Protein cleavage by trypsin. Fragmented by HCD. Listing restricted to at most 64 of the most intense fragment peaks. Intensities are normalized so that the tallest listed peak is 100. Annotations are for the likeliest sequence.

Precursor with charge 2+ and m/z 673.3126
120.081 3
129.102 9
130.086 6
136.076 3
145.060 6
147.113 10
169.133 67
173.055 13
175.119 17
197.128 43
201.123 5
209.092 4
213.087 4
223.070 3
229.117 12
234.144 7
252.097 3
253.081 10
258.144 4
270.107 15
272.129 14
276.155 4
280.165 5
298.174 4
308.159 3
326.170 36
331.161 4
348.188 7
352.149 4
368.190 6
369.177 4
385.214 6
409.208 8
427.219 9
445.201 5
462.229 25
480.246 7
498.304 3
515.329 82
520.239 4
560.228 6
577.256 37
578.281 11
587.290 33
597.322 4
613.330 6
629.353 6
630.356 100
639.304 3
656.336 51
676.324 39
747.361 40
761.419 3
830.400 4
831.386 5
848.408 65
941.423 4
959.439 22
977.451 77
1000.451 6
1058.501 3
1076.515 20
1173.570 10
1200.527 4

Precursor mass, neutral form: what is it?
The calculation (m/z − 1.00728) × 2 returns 1344.611 Da.

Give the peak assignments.
mz,ion
147.113,y1 +K
234.144,y2 +S
348.188,y3 +N
462.229,y4 +N
577.256,y5 +D
676.324,y6 +V
747.361,y7 +A
848.408,y8 +T
977.451,y9 +E
1076.515,y10 +V
1173.570,y11 +P
587.290,y11^2+
173.055,b1 +[Carbamyl]-E
270.107,b2 +P
369.177,b3 +V
129.102,y1-18
130.086,y1-17
331.161,y3-17
445.201,y4-17
560.228,y5-17
830.400,y8-18
831.386,y8-17
959.439,y9-18
1058.501,y10-18
578.281,y11-18^2+
252.097,b2-18
145.060,a1
169.133,PV-28 internal
197.128,PV internal
201.123,VE-28 internal
229.117,VE internal
308.159,PVE-18 internal
326.170,PVE internal
427.219,PVET internal
597.322,PVETAV internal

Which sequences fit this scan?
* [Carbamyl]-EPVETAVDNNSK	secure

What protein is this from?
Anamorsin (CIAPIN1, Q6FI81), residues 97 to 108.